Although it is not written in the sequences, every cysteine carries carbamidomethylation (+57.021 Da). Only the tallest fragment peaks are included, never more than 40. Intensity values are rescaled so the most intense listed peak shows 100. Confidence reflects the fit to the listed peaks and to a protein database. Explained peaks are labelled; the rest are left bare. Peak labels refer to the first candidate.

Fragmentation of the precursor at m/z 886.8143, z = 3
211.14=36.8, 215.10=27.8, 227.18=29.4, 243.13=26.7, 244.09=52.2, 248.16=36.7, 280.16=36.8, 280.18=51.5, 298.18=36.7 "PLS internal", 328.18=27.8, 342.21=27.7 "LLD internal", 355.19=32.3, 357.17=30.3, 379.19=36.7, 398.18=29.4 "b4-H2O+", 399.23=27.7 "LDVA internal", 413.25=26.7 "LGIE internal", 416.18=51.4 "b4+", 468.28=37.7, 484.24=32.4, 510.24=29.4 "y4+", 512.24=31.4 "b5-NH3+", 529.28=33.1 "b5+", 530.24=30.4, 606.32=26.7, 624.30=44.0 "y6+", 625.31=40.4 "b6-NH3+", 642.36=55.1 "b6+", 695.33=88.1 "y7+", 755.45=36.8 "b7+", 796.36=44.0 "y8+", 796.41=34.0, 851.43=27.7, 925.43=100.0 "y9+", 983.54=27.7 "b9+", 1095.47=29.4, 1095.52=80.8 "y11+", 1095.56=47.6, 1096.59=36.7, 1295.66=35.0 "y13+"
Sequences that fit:
* ATNEILLLDVAPLSLGIETAGGMMTK: high
Modifications: none | Calculated mass: 2657.4020 Da | Intensity explained: 54% | Bond coverage: 12 of 25 | Precursor neutral mass: 2657.421 Da

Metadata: Proteins were subjected to digestion with trypsin.